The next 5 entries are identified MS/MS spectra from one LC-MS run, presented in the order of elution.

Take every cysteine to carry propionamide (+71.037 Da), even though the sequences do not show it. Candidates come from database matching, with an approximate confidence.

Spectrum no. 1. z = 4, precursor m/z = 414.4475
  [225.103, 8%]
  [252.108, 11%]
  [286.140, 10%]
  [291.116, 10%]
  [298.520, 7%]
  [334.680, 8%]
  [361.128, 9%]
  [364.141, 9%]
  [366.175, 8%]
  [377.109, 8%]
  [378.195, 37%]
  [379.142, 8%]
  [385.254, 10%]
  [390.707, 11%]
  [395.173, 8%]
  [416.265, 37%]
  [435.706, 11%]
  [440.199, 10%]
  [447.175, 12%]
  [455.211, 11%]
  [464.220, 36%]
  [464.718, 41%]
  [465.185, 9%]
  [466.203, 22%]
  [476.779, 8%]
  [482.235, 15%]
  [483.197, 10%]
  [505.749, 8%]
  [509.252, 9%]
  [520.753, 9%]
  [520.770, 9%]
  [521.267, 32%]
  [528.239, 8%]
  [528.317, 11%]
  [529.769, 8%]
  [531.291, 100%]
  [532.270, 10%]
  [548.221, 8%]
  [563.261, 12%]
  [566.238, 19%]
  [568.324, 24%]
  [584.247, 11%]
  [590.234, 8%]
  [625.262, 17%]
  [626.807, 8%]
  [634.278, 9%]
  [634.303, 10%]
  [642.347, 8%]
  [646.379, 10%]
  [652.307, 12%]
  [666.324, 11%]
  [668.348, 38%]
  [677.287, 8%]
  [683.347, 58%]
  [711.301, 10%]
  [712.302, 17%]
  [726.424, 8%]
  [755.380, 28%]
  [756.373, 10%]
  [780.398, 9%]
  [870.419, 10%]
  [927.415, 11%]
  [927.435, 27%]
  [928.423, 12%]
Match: GNHSSTQYPDVNHAK (0.90)
Chemical formula: C69H103N23O25
Monoisotopic mass: 1653.7495 Da
Share of listed intensity explained: 20%
From protein: Malate dehydrogenase, cytoplasmic (MDH1, P40925)
Location: 185-199
Taxon: Homo sapiens
Termini: one end was not made by the enzyme
Matched peaks:
  [225.103, 8%] = unassigned
  [252.108, 11%] = unassigned
  [286.140, 10%] = unassigned
  [291.116, 10%] = b3-H2O+
  [298.520, 7%] = unassigned
  [334.680, 8%] = unassigned
  [361.128, 9%] = unassigned
  [364.141, 9%] = unassigned
  [366.175, 8%] = unassigned
  [377.109, 8%] = unassigned
  [378.195, 37%] = unassigned
  [379.142, 8%] = b4-NH3+
  [385.254, 10%] = unassigned
  [390.707, 11%] = y7++
  [395.173, 8%] = unassigned
  [416.265, 37%] = unassigned
  [435.706, 11%] = unassigned
  [440.199, 10%] = unassigned
  [447.175, 12%] = unassigned
  [455.211, 11%] = unassigned
  [464.220, 36%] = unassigned
  [464.718, 41%] = unassigned
  [465.185, 9%] = b5-H2O+
  [466.203, 22%] = unassigned
  [476.779, 8%] = unassigned
  [482.235, 15%] = unassigned
  [483.197, 10%] = b5+
  [505.749, 8%] = unassigned
  [509.252, 9%] = unassigned
  [520.753, 9%] = unassigned
  [520.770, 9%] = unassigned
  [521.267, 32%] = unassigned
  [528.239, 8%] = unassigned
  [528.317, 11%] = unassigned
  [529.769, 8%] = unassigned
  [531.291, 100%] = unassigned
  [532.270, 10%] = unassigned
  [548.221, 8%] = unassigned
  [563.261, 12%] = unassigned
  [566.238, 19%] = b6-H2O+
  [568.324, 24%] = y5+
  [584.247, 11%] = b6+
  [590.234, 8%] = unassigned
  [625.262, 17%] = unassigned
  [626.807, 8%] = unassigned
  [634.278, 9%] = unassigned
  [634.303, 10%] = unassigned
  [642.347, 8%] = unassigned
  [646.379, 10%] = unassigned
  [652.307, 12%] = unassigned
  [666.324, 11%] = y6-NH3+
  [668.348, 38%] = unassigned
  [677.287, 8%] = unassigned
  [683.347, 58%] = y6+
  [711.301, 10%] = unassigned
  [712.302, 17%] = b7+
  [726.424, 8%] = unassigned
  [755.380, 28%] = unassigned
  [756.373, 10%] = unassigned
  [780.398, 9%] = y7+
  [870.419, 10%] = unassigned
  [927.415, 11%] = unassigned
  [927.435, 27%] = unassigned
  [928.423, 12%] = unassigned

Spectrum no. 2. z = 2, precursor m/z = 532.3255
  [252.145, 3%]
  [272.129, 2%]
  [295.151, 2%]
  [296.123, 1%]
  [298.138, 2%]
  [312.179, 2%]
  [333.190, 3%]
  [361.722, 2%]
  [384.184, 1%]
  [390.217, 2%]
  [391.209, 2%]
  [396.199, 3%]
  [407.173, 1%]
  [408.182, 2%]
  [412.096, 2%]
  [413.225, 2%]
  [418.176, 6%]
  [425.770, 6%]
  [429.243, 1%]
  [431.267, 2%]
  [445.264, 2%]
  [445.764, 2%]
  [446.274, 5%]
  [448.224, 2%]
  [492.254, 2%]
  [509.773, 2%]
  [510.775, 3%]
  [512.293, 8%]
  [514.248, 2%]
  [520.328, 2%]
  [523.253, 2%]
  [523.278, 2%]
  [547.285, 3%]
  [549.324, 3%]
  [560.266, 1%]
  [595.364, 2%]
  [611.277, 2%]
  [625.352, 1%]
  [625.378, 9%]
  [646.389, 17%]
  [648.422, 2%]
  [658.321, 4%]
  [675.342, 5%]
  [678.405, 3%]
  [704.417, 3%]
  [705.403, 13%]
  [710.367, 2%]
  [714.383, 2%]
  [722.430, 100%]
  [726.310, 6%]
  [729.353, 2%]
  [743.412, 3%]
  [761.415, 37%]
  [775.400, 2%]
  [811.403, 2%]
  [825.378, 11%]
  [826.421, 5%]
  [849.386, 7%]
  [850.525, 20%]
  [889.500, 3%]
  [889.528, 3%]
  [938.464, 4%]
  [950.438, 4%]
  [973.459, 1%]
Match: NVKPLVTHR (0.99)
Chemical formula: C47H82N16O12
Monoisotopic mass: 1062.6298 Da
Share of listed intensity explained: 48%
From protein: Sorbitol dehydrogenase (SORD, Q00796)
Location: 317-325
Taxon: Homo sapiens
Termini: one end was not made by the enzyme
Matched peaks:
  [252.145, 3%] = unassigned
  [272.129, 2%] = unassigned
  [295.151, 2%] = y2-NH3+
  [296.123, 1%] = unassigned
  [298.138, 2%] = unassigned
  [312.179, 2%] = y2+
  [333.190, 3%] = unassigned
  [361.722, 2%] = y6++
  [384.184, 1%] = unassigned
  [390.217, 2%] = unassigned
  [391.209, 2%] = unassigned
  [396.199, 3%] = y3-NH3+
  [407.173, 1%] = unassigned
  [408.182, 2%] = unassigned
  [412.096, 2%] = unassigned
  [413.225, 2%] = y3+
  [418.176, 6%] = unassigned
  [425.770, 6%] = y7++
  [429.243, 1%] = unassigned
  [431.267, 2%] = unassigned
  [445.264, 2%] = b8++
  [445.764, 2%] = unassigned
  [446.274, 5%] = unassigned
  [448.224, 2%] = unassigned
  [492.254, 2%] = unassigned
  [509.773, 2%] = unassigned
  [510.775, 3%] = unassigned
  [512.293, 8%] = y4+
  [514.248, 2%] = unassigned
  [520.328, 2%] = unassigned
  [523.253, 2%] = unassigned
  [523.278, 2%] = unassigned
  [547.285, 3%] = unassigned
  [549.324, 3%] = unassigned
  [560.266, 1%] = unassigned
  [595.364, 2%] = unassigned
  [611.277, 2%] = unassigned
  [625.352, 1%] = unassigned
  [625.378, 9%] = y5+
  [646.389, 17%] = unassigned
  [648.422, 2%] = unassigned
  [658.321, 4%] = unassigned
  [675.342, 5%] = unassigned
  [678.405, 3%] = unassigned
  [704.417, 3%] = y6-H2O+
  [705.403, 13%] = y6-NH3+
  [710.367, 2%] = unassigned
  [714.383, 2%] = unassigned
  [722.430, 100%] = y6+
  [726.310, 6%] = unassigned
  [729.353, 2%] = unassigned
  [743.412, 3%] = unassigned
  [761.415, 37%] = unassigned
  [775.400, 2%] = unassigned
  [811.403, 2%] = unassigned
  [825.378, 11%] = unassigned
  [826.421, 5%] = unassigned
  [849.386, 7%] = unassigned
  [850.525, 20%] = y7+
  [889.500, 3%] = unassigned
  [889.528, 3%] = b8+
  [938.464, 4%] = unassigned
  [950.438, 4%] = unassigned
  [973.459, 1%] = unassigned

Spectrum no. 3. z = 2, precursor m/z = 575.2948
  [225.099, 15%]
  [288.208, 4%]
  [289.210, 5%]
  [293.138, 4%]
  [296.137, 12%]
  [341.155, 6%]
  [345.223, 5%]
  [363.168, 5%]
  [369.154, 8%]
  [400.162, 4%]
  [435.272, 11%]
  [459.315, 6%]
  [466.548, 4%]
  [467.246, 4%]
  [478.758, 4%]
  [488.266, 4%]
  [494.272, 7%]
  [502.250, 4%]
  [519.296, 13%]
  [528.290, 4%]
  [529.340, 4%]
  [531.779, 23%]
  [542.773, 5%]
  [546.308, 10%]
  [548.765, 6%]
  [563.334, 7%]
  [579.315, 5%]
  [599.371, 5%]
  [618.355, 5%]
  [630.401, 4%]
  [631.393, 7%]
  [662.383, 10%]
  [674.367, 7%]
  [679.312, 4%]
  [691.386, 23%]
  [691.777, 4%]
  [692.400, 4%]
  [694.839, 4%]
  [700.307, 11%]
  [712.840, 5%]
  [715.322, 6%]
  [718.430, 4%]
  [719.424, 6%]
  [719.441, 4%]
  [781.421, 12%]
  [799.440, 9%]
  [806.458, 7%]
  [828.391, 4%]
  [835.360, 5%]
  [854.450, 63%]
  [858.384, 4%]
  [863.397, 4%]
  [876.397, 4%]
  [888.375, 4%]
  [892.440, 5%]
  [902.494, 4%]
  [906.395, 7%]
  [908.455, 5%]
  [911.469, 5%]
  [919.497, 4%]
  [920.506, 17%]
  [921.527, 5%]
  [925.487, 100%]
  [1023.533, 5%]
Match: SHAYQQFLR (0.99)
Chemical formula: C52H76N16O14
Monoisotopic mass: 1148.5727 Da
Share of listed intensity explained: 51%
From protein: Spectrin beta chain, non-erythrocytic 1 (SPTBN1, Q01082)
Location: 1168-1176
Taxon: Homo sapiens
Termini: one end was not made by the enzyme
Matched peaks:
  [225.099, 15%] = b2+
  [288.208, 4%] = y2+
  [289.210, 5%] = unassigned
  [293.138, 4%] = unassigned
  [296.137, 12%] = b3+
  [341.155, 6%] = unassigned
  [345.223, 5%] = unassigned
  [363.168, 5%] = internal AYQ
  [369.154, 8%] = unassigned
  [400.162, 4%] = unassigned
  [435.272, 11%] = y3+
  [459.315, 6%] = unassigned
  [466.548, 4%] = unassigned
  [467.246, 4%] = unassigned
  [478.758, 4%] = unassigned
  [488.266, 4%] = unassigned
  [494.272, 7%] = unassigned
  [502.250, 4%] = unassigned
  [519.296, 13%] = unassigned
  [528.290, 4%] = unassigned
  [529.340, 4%] = unassigned
  [531.779, 23%] = y8++
  [542.773, 5%] = unassigned
  [546.308, 10%] = y4-NH3+
  [548.765, 6%] = unassigned
  [563.334, 7%] = y4+
  [579.315, 5%] = unassigned
  [599.371, 5%] = unassigned
  [618.355, 5%] = unassigned
  [630.401, 4%] = unassigned
  [631.393, 7%] = unassigned
  [662.383, 10%] = unassigned
  [674.367, 7%] = y5-NH3+
  [679.312, 4%] = unassigned
  [691.386, 23%] = y5+
  [691.777, 4%] = unassigned
  [692.400, 4%] = unassigned
  [694.839, 4%] = unassigned
  [700.307, 11%] = unassigned
  [712.840, 5%] = unassigned
  [715.322, 6%] = b6+
  [718.430, 4%] = unassigned
  [719.424, 6%] = unassigned
  [719.441, 4%] = unassigned
  [781.421, 12%] = unassigned
  [799.440, 9%] = unassigned
  [806.458, 7%] = unassigned
  [828.391, 4%] = unassigned
  [835.360, 5%] = unassigned
  [854.450, 63%] = y6+
  [858.384, 4%] = unassigned
  [863.397, 4%] = unassigned
  [876.397, 4%] = unassigned
  [888.375, 4%] = unassigned
  [892.440, 5%] = unassigned
  [902.494, 4%] = unassigned
  [906.395, 7%] = unassigned
  [908.455, 5%] = y7-NH3+
  [911.469, 5%] = unassigned
  [919.497, 4%] = unassigned
  [920.506, 17%] = unassigned
  [921.527, 5%] = unassigned
  [925.487, 100%] = y7+
  [1023.533, 5%] = unassigned

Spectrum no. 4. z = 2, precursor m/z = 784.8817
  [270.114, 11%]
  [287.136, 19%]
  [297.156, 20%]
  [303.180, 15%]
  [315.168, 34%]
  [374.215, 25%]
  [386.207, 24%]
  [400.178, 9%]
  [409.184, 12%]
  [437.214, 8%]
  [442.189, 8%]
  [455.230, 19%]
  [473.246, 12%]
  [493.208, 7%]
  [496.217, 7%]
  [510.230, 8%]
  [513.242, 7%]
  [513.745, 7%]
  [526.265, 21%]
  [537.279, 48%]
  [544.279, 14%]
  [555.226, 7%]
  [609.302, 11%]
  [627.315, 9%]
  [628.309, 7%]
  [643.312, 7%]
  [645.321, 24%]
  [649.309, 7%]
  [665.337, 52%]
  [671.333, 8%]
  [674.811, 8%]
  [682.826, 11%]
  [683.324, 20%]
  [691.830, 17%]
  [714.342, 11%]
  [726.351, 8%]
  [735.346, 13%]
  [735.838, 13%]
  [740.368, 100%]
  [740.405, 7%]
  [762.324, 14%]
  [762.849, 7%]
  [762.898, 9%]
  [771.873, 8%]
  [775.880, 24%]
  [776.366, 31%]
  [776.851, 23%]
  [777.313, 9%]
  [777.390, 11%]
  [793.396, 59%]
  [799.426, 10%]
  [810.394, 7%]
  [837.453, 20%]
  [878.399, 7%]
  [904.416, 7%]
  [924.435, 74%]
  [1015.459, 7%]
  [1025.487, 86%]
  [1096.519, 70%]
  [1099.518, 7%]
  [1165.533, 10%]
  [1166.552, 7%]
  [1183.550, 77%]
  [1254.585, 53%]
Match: VSQASATMQQYAQR (0.99)
Chemical formula: C64H105N21O23S
Monoisotopic mass: 1567.7413 Da
Share of listed intensity explained: 69%
From protein: Oxidation resistance protein 1 (OXR1, Q8N573)
Location: 572-585
Taxon: Homo sapiens
Termini: one end was not made by the enzyme
Matched peaks:
  [270.114, 11%] = unassigned
  [287.136, 19%] = internal SQA
  [297.156, 20%] = b3-H2O+
  [303.180, 15%] = y2+
  [315.168, 34%] = b3+
  [374.215, 25%] = y3+
  [386.207, 24%] = b4+
  [400.178, 9%] = unassigned
  [409.184, 12%] = unassigned
  [437.214, 8%] = unassigned
  [442.189, 8%] = unassigned
  [455.230, 19%] = b5-H2O+
  [473.246, 12%] = unassigned
  [493.208, 7%] = unassigned
  [496.217, 7%] = unassigned
  [510.230, 8%] = unassigned
  [513.242, 7%] = y8++
  [513.745, 7%] = y8++ isotope
  [526.265, 21%] = b6-H2O+
  [537.279, 48%] = y4+
  [544.279, 14%] = b6+
  [555.226, 7%] = unassigned
  [609.302, 11%] = unassigned
  [627.315, 9%] = b7-H2O+
  [628.309, 7%] = unassigned
  [643.312, 7%] = unassigned
  [645.321, 24%] = b7+
  [649.309, 7%] = unassigned
  [665.337, 52%] = y5+
  [671.333, 8%] = unassigned
  [674.811, 8%] = unassigned
  [682.826, 11%] = y12-H2O++
  [683.324, 20%] = y12-NH3++
  [691.830, 17%] = y12++
  [714.342, 11%] = unassigned
  [726.351, 8%] = y13-H2O++
  [735.346, 13%] = y13++
  [735.838, 13%] = unassigned
  [740.368, 100%] = unassigned
  [740.405, 7%] = unassigned
  [762.324, 14%] = unassigned
  [762.849, 7%] = unassigned
  [762.898, 9%] = unassigned
  [771.873, 8%] = unassigned
  [775.880, 24%] = precursor-H2O++
  [776.366, 31%] = b8+
  [776.851, 23%] = unassigned
  [777.313, 9%] = unassigned
  [777.390, 11%] = unassigned
  [793.396, 59%] = y6+
  [799.426, 10%] = unassigned
  [810.394, 7%] = unassigned
  [837.453, 20%] = unassigned
  [878.399, 7%] = unassigned
  [904.416, 7%] = b9+
  [924.435, 74%] = y7+
  [1015.459, 7%] = b10-NH3+
  [1025.487, 86%] = y8+
  [1096.519, 70%] = y9+
  [1099.518, 7%] = unassigned
  [1165.533, 10%] = y10-H2O+
  [1166.552, 7%] = unassigned
  [1183.550, 77%] = y10+
  [1254.585, 53%] = y11+

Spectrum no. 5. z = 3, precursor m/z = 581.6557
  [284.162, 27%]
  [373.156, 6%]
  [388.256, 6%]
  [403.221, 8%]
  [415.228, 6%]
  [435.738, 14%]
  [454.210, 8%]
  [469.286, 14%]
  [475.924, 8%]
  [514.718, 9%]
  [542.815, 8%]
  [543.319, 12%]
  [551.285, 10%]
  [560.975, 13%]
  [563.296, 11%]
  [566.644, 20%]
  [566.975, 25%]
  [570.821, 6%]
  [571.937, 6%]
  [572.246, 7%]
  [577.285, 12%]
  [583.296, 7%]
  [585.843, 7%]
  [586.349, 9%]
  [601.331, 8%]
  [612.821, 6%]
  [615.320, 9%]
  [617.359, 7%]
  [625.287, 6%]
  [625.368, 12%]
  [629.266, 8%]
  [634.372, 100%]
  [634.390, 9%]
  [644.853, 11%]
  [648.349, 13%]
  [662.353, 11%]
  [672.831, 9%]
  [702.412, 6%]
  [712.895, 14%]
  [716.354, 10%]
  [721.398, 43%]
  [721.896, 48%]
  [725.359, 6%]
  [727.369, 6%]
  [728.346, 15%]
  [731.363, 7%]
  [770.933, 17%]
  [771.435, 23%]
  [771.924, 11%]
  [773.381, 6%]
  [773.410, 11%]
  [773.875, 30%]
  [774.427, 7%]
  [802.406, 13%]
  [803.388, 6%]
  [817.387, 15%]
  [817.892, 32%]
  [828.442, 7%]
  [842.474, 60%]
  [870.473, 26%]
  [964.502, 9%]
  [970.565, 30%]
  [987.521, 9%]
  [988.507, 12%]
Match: TTVCPTVKPQTQGLAK (0.99)
Chemical formula: C75H131N21O24S
Monoisotopic mass: 1741.9397 Da
Share of listed intensity explained: 44%
From protein: Tyrosine-protein kinase Yes (YES1, P07947)
Location: 252-267
Taxon: Homo sapiens
Termini: one end was not made by the enzyme
Matched peaks:
  [284.162, 27%] = b3-H2O+
  [373.156, 6%] = internal CPT
  [388.256, 6%] = y4+
  [403.221, 8%] = unassigned
  [415.228, 6%] = unassigned
  [435.738, 14%] = unassigned
  [454.210, 8%] = unassigned
  [469.286, 14%] = unassigned
  [475.924, 8%] = unassigned
  [514.718, 9%] = unassigned
  [542.815, 8%] = unassigned
  [543.319, 12%] = unassigned
  [551.285, 10%] = unassigned
  [560.975, 13%] = unassigned
  [563.296, 11%] = unassigned
  [566.644, 20%] = unassigned
  [566.975, 25%] = unassigned
  [570.821, 6%] = unassigned
  [571.937, 6%] = unassigned
  [572.246, 7%] = unassigned
  [577.285, 12%] = unassigned
  [583.296, 7%] = unassigned
  [585.843, 7%] = y11++
  [586.349, 9%] = y11++ isotope
  [601.331, 8%] = unassigned
  [612.821, 6%] = unassigned
  [615.320, 9%] = unassigned
  [617.359, 7%] = y6+
  [625.287, 6%] = unassigned
  [625.368, 12%] = y12-H2O++
  [629.266, 8%] = unassigned
  [634.372, 100%] = y12++
  [634.390, 9%] = unassigned
  [644.853, 11%] = unassigned
  [648.349, 13%] = unassigned
  [662.353, 11%] = unassigned
  [672.831, 9%] = unassigned
  [702.412, 6%] = unassigned
  [712.895, 14%] = y13-NH3++
  [716.354, 10%] = unassigned
  [721.398, 43%] = y13++
  [721.896, 48%] = y13++ isotope
  [725.359, 6%] = unassigned
  [727.369, 6%] = unassigned
  [728.346, 15%] = unassigned
  [731.363, 7%] = unassigned
  [770.933, 17%] = y14++
  [771.435, 23%] = y14++ isotope
  [771.924, 11%] = unassigned
  [773.381, 6%] = b7+
  [773.410, 11%] = unassigned
  [773.875, 30%] = unassigned
  [774.427, 7%] = unassigned
  [802.406, 13%] = unassigned
  [803.388, 6%] = unassigned
  [817.387, 15%] = unassigned
  [817.892, 32%] = unassigned
  [828.442, 7%] = unassigned
  [842.474, 60%] = y8+
  [870.473, 26%] = unassigned
  [964.502, 9%] = unassigned
  [970.565, 30%] = y9+
  [987.521, 9%] = unassigned
  [988.507, 12%] = unassigned

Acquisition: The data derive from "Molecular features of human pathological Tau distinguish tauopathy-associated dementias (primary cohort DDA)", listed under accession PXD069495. Source organism: Homo sapiens. Proteins were digested with trypsin. The peptides were measured on timsTOF Pro.